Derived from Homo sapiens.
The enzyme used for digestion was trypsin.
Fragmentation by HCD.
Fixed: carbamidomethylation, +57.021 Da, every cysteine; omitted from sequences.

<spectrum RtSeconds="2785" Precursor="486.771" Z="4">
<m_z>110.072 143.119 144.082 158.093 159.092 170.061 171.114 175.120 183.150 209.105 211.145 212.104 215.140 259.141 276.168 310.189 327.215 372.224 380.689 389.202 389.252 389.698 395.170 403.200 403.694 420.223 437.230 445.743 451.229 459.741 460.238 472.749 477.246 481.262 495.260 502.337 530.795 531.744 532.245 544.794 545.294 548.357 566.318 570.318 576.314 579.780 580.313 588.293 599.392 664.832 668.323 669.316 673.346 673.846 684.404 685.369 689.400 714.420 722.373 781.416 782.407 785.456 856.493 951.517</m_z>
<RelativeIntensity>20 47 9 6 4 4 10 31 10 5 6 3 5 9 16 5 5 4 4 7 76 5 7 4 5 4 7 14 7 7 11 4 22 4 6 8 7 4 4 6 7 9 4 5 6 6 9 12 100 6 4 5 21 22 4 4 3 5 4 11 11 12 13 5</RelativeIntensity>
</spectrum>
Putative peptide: GLLGRWGPNHAADPIITR
ID confidence: 0.99
PTMs: none
Share of listed intensity explained: 67%
Cleavages seen: 10 of 17
Source protein: ADP-ribose pyrophosphatase, mitochondrial (NUDT9, Q9BW91)
Precursor neutral mass: 1943.055 Da
Identified fragments:
175.120 → y1
276.168 → y2
389.252 → y3
502.337 → y4
599.392 → y5
714.420 → y6
785.456 → y7
856.493 → y8
171.114 → b2
951.517 → b9
544.794 → b10²⁺
580.313 → b11²⁺
673.346 → b13²⁺
158.093 → y1-NH3
259.141 → y2-NH3
372.224 → y3-NH3
545.294 → y10-H2O²⁺
664.832 → b13-NH3²⁺
143.119 → a2
183.150 → internal-PI-CO
209.105 → internal-HA
211.145 → internal-PI
212.104 → internal-PN
215.140 → internal-IT
327.215 → internal-LGR
395.170 → internal-HAAD
110.072 → imm(H)
159.092 → imm(W)
673.846 → b13²⁺ M+1